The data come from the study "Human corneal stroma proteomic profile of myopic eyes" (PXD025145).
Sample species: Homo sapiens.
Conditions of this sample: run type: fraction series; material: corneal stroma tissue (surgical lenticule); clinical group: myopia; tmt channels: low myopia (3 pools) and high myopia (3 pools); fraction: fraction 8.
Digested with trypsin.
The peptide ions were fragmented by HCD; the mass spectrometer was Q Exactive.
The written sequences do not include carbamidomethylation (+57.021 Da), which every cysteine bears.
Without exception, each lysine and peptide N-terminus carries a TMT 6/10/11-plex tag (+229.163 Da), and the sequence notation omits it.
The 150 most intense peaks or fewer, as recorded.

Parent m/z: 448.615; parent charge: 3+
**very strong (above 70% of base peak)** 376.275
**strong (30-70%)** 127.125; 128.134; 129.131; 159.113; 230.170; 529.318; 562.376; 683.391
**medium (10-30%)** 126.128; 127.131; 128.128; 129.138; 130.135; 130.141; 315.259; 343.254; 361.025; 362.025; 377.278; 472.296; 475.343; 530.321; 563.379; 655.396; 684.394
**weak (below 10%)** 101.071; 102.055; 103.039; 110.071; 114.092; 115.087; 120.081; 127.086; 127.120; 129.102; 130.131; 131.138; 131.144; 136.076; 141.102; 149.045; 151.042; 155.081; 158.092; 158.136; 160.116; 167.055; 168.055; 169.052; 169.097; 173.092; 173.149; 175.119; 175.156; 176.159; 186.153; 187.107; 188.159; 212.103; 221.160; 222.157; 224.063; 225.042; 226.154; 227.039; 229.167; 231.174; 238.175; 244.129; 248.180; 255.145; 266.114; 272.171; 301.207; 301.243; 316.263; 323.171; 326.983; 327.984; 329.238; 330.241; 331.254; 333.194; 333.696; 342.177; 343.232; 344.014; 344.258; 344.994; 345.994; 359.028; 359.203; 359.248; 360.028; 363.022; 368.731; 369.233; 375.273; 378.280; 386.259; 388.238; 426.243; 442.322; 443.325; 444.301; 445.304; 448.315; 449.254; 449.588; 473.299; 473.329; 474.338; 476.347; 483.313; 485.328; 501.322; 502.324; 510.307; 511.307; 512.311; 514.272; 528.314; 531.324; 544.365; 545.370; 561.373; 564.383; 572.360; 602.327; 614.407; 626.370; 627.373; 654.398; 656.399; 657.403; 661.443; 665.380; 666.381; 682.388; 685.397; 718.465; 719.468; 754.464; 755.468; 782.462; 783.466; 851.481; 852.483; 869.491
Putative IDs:
* LEGPGVSVK: 99%
Modifications: only the fixed ones | Molecular formula: C55[13C]8H108N12[15N]2O17 | Theoretical neutral mass: 1342.8226 Da | Explained intensity: 85% | Bond coverage: 8 of 8 | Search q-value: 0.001 | Organism: Homo sapiens | Specificity: one end was not made by the enzyme | Residues whose order the peaks leave open: none
What each peak is: y1 (376.275), y2 (475.343), y2^2 (238.175), y3 (562.376), y4 (661.443), y5 (718.465), b1 (343.254), b2 (472.296), b3 (529.318), b4 (626.370), b5 (683.391), b6 (782.462), b7 (869.491), y1-17 (359.248), y3-18 (544.365), b3-18 (511.307), b5-18 (665.380), b7-18 (851.481), a1 (315.259), a2 (444.301), a3 (501.322), a5 (655.396), a6 (754.464), internal GP-28 (127.086), internal GP (155.081), internal VS-28 (159.113), internal VS-18 (169.097), internal VS (187.107), internal GPG (212.103), internal GVS (244.129), E immonium (102.055), intact tag (230.170), reporter (126.128), reporter (127.120), reporter (127.125), reporter (127.131), reporter (128.128), reporter (128.134), reporter (129.131), reporter (129.138), reporter (130.131), reporter (130.135), reporter (130.141), reporter (131.138), reporter (131.144), internal VS-28 13C (160.116), intact tag 13C (231.174), a1 13C (316.263), b1 13C (344.258), y1 13C (377.278), y1 13C2 (378.280), a2 13C (445.304), b2 13C (473.299), y2 13C (476.347), a3 13C (502.324), b3-18 13C (512.311), b3 13C (530.321), b3 13C2 (531.324), y3-18 13C (545.370), y3 13C (563.379), y3 13C2 (564.383), b4 13C (627.373), a5 13C (656.399), a5 13C2 (657.403), b5-18 13C (666.381), b5 13C (684.394), b5 13C2 (685.397), y5 13C (719.468), a6 13C (755.468), b6 13C (783.466), b7-18 13C (852.483)